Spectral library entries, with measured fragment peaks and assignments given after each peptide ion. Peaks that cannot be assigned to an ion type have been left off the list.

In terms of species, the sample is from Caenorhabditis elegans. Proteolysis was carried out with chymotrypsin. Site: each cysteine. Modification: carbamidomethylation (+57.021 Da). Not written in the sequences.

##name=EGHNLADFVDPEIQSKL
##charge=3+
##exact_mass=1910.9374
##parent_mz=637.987
m/z | relative abundance [%] | ion
1098.488 | 9 | b10
929.496 | 24 | y8
884.391 | 64 | b8
866.381 | 9 | b8-H2O
856.396 | 19 | a8
814.469 | 100 | y7
796.457 | 7 | y7-H2O
737.323 | 68 | b7
719.312 | 30 | b7-H2O
717.415 | 13 | y6
683.373 | 13 | int(PEIQSK)
622.295 | 20 | b6
604.285 | 9 | b6-H2O
588.373 | 22 | y5
555.279 | 10 | int(PEIQS)
551.258 | 34 | b5
533.248 | 21 | b5-H2O
523.264 | 7 | a5
475.289 | 18 | y4
468.246 | 17 | int(PEIQ)
457.277 | 11 | y4-H2O
455.214 | 8 | int(DPEI)
438.174 | 17 | b4
420.163 | 15 | b4-H2O
347.229 | 16 | y3
344.193 | 8 | int(QSK)
342.130 | 23 | int(DPE)
340.187 | 16 | int(PEI)
326.183 | 7 | int(QSK-H2O)
324.130 | 12 | b3
260.197 | 8 | y2
247.144 | 8 | int(FV)
227.103 | 30 | int(PE)
219.149 | 11 | int(FV-CO)
216.134 | 13 | int(SK)
199.108 | 9 | int(PE-CO)
ID confidence: 99%

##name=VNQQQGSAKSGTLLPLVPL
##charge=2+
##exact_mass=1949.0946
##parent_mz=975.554
m/z | relative abundance [%] | ion
1412.752 | 19 | b14
1394.740 | 7 | b14-H2O
1384.756 | 5 | a14
1299.667 | 10 | b13
1281.658 | 8 | b13-H2O
1271.673 | 8 | a13
1186.581 | 7 | b12
1168.574 | 7 | b12-H2O
1028.514 | 4 | b10
941.480 | 5 | b9
813.389 | 6 | b8
796.363 | 4 | b8-NH3
795.381 | 6 | b8-H2O
598.296 | 7 | b5
470.237 | 9 | b4
371.168 | 5 | int(NQQ)
328.223 | 7 | y3
325.151 | 4 | b3-NH3
310.213 | 19 | y3-H2O
257.125 | 7 | int(QQ)
243.109 | 6 | int(NQ)
229.155 | 100 | y2
214.119 | 6 | b2
211.144 | 53 | y2-H2O
ID confidence: 99%